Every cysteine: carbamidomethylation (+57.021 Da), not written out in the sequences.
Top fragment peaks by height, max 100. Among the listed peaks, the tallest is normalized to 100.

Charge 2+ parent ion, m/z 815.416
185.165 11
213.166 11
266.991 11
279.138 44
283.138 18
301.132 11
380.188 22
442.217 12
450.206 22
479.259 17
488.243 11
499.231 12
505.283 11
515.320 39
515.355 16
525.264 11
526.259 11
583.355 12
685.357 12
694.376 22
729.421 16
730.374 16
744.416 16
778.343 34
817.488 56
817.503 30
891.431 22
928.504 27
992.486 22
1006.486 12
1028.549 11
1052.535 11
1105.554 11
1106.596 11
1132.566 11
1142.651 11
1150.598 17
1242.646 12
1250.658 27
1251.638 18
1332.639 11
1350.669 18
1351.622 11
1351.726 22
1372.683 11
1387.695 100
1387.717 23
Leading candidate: ELPGGALTLVNDAGM(ox)R (probable)
Modifications: oxidation on M15 | Elemental formula: C68H116N20O24S | Explained intensity: 29% | Cleavages seen: 7 of 15
Peak identities:
- 283.14: internal PGGA
- 450.21: y4
- 525.26: b6
- 685.36: y14-H2O++
- 778.34: y7
- 891.43: y8
- 992.49: y9
- 1105.55: y10
- 1251.64: b13
- 1387.70: y14

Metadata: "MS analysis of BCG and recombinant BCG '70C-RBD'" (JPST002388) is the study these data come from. Protease: trypsin. Data were collected on TripleTOF 5600.